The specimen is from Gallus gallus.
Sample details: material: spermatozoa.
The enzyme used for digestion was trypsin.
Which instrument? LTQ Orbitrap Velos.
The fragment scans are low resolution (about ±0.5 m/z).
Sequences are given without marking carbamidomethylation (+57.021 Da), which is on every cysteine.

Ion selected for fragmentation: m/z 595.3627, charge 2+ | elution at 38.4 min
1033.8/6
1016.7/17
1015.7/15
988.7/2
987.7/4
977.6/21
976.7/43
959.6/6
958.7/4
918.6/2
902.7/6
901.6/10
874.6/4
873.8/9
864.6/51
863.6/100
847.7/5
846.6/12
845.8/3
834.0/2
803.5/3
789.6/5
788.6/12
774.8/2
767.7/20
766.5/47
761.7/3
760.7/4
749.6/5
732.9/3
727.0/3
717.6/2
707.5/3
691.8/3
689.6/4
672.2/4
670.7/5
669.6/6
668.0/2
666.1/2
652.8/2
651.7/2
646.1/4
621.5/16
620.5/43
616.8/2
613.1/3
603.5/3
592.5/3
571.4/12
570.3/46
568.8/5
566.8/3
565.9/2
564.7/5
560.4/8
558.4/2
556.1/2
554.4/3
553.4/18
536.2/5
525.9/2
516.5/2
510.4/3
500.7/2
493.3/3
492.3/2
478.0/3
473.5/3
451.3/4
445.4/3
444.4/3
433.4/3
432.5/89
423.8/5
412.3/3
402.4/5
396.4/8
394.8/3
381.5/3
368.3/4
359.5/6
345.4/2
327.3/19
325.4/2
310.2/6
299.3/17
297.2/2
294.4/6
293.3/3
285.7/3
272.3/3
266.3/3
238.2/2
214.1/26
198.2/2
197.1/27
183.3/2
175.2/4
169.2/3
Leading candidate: GRLPPVPALNR
Assignment confidence: firm, 99%
Alternative assignments: -
Formula: C53H92N18O13 | Error: +1.4 ppm | Intensity explained: 74% | Backbone bonds with an ion: 8 of 10 | Species: Gallus gallus | Neutral mass: 1188.711 Da
Peak identities:
m/z 175.2: y1
m/z 402.4: y3
m/z 473.5: y4
m/z 570.3: y5
m/z 766.5: y7
m/z 863.6: y8
m/z 432.5: y8^2+
m/z 976.7: y9
m/z 214.1: b2
m/z 327.3: b3
m/z 620.5: b6
m/z 717.6: b7
m/z 788.6: b8
m/z 901.6: b9
m/z 1015.7: b10
m/z 553.4: y5-NH3
m/z 846.6: y8-NH3
m/z 959.6: y9-NH3
m/z 197.1: b2-NH3
m/z 310.2: b3-NH3
m/z 603.5: b6-NH3
m/z 299.3: a3
m/z 396.4: a4
m/z 554.4: y5-NH3 13C
m/z 571.4: y5 13C
m/z 621.5: b6 13C
m/z 767.7: y7 13C
m/z 789.6: b8 13C
m/z 847.7: y8-NH3 13C
m/z 864.6: y8 13C
m/z 902.7: b9 13C
m/z 977.6: y9 13C